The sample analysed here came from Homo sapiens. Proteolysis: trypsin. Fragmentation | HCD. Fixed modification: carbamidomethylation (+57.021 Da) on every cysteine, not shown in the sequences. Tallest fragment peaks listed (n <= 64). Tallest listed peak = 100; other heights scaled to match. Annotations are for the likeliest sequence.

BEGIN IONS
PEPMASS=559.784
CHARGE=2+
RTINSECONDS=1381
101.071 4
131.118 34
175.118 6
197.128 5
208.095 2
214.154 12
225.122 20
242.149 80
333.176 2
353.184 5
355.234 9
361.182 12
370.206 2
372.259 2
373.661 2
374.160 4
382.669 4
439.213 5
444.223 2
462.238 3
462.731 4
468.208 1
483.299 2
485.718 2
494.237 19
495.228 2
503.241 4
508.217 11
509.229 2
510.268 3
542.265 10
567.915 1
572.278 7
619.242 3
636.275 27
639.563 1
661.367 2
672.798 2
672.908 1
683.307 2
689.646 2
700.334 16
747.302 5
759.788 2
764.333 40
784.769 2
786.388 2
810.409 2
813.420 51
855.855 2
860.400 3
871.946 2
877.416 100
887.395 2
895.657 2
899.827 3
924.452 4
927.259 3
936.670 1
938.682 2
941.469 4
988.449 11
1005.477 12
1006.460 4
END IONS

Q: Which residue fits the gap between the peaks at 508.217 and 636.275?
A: Delta = 128.058; match: glutamine (Q) (residue mass 128.059).

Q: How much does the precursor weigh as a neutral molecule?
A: By the relation M = (m/z − 1.00728) × 2, M is 1117.553 Da.

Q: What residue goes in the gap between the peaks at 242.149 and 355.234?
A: Delta = 113.085; match: leucine or isoleucine (L/I) (residue mass 113.084).

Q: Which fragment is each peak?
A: y1 = 175.118 | y3 = 361.182 | y4 = 508.217 | y5 = 636.275 | y6 = 764.333 | y6++ = 382.669 | y7 = 877.416 | y7++ = 439.213 | y8 = 1005.477 | y8++ = 503.241 | b2 = 242.149 | b3 = 355.234 | y5-CH4SO = 572.278 | y6-CH4SO = 700.334 | y6-NH3 = 747.302 | y6-H2O++ = 373.661 | y6-NH3++ = 374.160 | y7-CH4SO = 813.420 | y8-NH3 = 988.449 | y8-H2O++ = 494.237 | b2-NH3 = 225.122 | a2 = 214.154 | internal QLQ = 370.206 | imm(Q) = 101.071

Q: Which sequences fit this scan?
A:
* IQLQQM[Oxidation]GER: firm

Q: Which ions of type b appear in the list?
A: b2 and b3.

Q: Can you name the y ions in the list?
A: y1, y3, y4, y5, y6, y7 and y8.

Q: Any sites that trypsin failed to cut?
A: The peptide contains none.

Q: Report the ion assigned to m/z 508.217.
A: The m/z 508.217 peak is y4, meaning the last 4 residues (MGER), charge 1+.